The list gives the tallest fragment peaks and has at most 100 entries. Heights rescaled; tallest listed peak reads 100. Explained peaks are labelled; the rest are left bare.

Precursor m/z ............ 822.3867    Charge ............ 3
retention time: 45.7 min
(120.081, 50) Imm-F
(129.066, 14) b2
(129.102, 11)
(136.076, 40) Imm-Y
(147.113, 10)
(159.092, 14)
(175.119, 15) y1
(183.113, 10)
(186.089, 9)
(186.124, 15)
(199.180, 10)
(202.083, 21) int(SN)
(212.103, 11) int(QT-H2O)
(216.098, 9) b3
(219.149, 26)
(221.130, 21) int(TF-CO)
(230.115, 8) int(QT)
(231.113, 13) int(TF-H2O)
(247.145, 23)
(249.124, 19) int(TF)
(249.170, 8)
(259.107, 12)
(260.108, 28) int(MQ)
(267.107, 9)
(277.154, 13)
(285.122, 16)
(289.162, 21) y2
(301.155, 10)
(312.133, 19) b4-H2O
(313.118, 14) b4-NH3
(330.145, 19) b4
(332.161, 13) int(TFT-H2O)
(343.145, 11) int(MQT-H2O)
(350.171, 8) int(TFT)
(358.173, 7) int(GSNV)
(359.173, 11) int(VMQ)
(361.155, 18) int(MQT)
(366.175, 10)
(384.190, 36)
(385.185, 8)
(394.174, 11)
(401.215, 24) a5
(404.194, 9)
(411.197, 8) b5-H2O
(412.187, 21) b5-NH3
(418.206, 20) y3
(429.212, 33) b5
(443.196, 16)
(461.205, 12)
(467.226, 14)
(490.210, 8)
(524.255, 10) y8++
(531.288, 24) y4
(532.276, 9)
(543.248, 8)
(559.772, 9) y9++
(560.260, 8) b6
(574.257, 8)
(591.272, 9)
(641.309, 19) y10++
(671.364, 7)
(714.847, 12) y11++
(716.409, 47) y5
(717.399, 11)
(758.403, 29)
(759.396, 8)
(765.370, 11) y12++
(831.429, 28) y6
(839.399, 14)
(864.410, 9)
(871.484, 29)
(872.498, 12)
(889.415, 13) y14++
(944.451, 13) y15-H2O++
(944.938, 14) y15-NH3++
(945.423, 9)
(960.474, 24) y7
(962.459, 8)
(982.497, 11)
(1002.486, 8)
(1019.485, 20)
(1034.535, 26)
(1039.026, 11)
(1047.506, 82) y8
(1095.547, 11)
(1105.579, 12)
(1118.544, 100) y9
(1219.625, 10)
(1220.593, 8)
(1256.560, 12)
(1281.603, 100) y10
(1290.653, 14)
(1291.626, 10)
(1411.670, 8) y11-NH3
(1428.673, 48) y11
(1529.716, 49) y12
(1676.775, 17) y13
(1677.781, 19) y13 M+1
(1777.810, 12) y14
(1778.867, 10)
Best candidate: AGSNVMQTFTFYASEDK(cam)LENR
How sure: fairly confident, 90%
Competing matches: n/a
Formula: C106H161N29O37S; Calculated mass: 2464.1329 Da; Intensity explained: 64%; Cleavages seen: 19 of 20; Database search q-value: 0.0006; Observed mass: 2464.138 Da

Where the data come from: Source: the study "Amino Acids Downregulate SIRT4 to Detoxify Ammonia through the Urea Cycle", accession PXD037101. Origin (species): Mus musculus. Recorded for this sample: material: liver; extract: carbamyl-lysine peptide immunoenrichment. The digesting enzyme was trypsin. MS instrument: Orbitrap Fusion Lumos | fragmentation: HCD.